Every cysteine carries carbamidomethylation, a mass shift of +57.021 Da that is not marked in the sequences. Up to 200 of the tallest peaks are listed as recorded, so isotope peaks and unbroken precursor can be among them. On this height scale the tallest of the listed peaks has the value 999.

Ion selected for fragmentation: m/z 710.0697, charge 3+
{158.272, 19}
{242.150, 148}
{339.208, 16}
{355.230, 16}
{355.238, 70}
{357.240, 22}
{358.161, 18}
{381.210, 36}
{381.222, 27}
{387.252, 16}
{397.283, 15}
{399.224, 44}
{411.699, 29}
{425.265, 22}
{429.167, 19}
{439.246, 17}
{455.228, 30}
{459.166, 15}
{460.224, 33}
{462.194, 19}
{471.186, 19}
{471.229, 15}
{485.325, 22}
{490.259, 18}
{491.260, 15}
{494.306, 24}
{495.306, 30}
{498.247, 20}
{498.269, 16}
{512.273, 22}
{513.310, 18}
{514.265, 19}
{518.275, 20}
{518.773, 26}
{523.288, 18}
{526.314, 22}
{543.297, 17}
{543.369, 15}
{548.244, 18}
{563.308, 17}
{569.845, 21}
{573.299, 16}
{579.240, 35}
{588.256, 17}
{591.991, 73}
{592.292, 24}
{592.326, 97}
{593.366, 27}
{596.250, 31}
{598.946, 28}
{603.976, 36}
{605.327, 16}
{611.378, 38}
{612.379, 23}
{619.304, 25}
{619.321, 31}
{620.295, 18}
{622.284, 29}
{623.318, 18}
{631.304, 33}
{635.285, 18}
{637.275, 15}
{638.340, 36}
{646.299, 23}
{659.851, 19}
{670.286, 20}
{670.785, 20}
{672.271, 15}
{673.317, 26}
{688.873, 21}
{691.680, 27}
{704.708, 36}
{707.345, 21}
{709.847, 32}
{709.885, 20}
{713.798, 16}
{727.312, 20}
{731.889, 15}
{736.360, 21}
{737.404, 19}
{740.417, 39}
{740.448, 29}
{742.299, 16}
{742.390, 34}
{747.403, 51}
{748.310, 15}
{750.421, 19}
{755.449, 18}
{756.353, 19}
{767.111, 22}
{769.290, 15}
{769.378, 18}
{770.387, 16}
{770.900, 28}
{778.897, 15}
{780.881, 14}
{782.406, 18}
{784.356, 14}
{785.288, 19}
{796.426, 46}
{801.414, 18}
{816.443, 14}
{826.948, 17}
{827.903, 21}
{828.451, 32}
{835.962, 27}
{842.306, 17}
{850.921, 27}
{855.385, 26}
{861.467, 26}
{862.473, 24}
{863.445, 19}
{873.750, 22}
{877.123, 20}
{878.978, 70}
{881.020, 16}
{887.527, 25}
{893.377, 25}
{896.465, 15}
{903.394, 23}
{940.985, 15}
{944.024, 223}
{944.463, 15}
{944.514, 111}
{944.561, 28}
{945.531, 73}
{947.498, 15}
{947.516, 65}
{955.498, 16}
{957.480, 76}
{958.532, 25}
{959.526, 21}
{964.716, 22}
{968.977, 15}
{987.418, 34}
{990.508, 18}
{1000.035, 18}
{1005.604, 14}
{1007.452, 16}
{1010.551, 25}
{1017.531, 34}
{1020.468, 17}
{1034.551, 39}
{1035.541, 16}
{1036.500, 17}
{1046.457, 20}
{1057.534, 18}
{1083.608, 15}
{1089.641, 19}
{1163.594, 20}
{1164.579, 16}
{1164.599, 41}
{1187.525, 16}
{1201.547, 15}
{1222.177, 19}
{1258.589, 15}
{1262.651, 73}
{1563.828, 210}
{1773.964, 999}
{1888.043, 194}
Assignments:
490.259,y4
619.304,y5
747.403,y6
947.516,y8
1034.551,y9
1163.594,y10
1262.651,y11
731.889,y13++
1563.828,y14
782.406,y14++
1773.964,y16
591.991,y16+++
944.024,y17++
242.150,b2
355.238,b3
755.449,b14++
1017.531,y9-NH3
573.299,y10-H2O++
623.318,y11-NH3++
878.978,y16-NH3++
399.224,internal PITS
514.265,internal KEQQ
611.378,internal PITSLV
592.326,y16+++ isotope
612.379,internal PITSLV isotope
Top hit: IQIPITSLVESSLKEQQSK
Confidence: almost certain
Precursor mass error: +4.0 ppm
Bond coverage: 11 of 18
Order taken from the database: I1-Q2, P4-I5, S7-L8, S12-L13, Q16-K19

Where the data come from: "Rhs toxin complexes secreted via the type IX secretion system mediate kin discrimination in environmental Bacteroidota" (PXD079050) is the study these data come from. Organism(s): Chryseobacterium nematophagum. Sample details: material: culture supernatant (secreted proteins); time: overnight culture; extract: TCA precipitation. The proteins underwent trypsin digestion. For these measurements the instrument was timsTOF HT.